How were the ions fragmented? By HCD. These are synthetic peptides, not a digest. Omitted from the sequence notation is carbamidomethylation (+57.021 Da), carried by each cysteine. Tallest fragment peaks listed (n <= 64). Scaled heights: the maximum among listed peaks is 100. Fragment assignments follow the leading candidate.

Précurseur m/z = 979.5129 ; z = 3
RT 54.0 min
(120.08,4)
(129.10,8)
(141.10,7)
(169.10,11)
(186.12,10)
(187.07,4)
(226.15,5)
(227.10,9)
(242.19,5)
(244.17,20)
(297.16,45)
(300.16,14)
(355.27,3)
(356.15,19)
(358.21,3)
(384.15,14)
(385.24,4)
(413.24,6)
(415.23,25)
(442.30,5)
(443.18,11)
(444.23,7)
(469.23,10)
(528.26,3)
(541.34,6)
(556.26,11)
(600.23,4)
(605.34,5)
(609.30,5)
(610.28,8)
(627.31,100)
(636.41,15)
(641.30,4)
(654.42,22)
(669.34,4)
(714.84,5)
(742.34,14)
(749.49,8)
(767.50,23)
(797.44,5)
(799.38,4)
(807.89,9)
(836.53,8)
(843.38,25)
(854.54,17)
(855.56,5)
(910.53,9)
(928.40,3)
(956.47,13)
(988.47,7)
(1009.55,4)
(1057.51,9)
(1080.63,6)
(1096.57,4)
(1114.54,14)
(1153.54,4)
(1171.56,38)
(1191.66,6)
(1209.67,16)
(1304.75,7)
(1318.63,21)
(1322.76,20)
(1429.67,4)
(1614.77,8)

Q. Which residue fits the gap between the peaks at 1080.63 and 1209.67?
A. Observed 129.04, residue mass 129.04, matched to glutamate (E).

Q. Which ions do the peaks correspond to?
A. imm(F) at 120.08; y1-H2O at 129.10; int. PA-CO at 141.10; int. PA at 169.10; b2 at 187.07; y2-H2O at 226.15; int. PE at 227.10; int. LK at 242.19; y2 at 244.17; int. PAQ at 297.16; b3 at 300.16; int. LLK at 355.27; int. PEE at 356.15; y3 at 358.21; int. PDGN at 384.15; a4 at 385.24; b4 at 413.24; y4 at 415.23; int. KLIS at 442.30; int. SPEE at 443.18; int. PEEL at 469.23; b5 at 541.34; b11 2+ at 605.34; y6-H2O at 609.30; y6-NH3 at 610.28; y6 at 627.31; b6-H2O at 636.41; b6 at 654.42; y14-H2O 2+ at 714.84; y7 at 742.34; b7-H2O at 749.49; b7 at 767.50; y16-NH3 2+ at 799.38; y16 2+ at 807.89; b8-H2O at 836.53; y8 at 843.38; b8 at 854.54; y9 at 956.47; y10 at 1057.51; b10 at 1080.63; y11 at 1114.54; y12-H2O at 1153.54; y12 at 1171.56; b11-H2O at 1191.66; b11 at 1209.67; b12-H2O at 1304.75; y13 at 1318.63; b12 at 1322.76; y14-NH3 at 1429.67; y16 at 1614.77

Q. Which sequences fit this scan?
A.
* EGLLKLISPEELPAQFGGTLTDPDGNPK (confidence 0.99)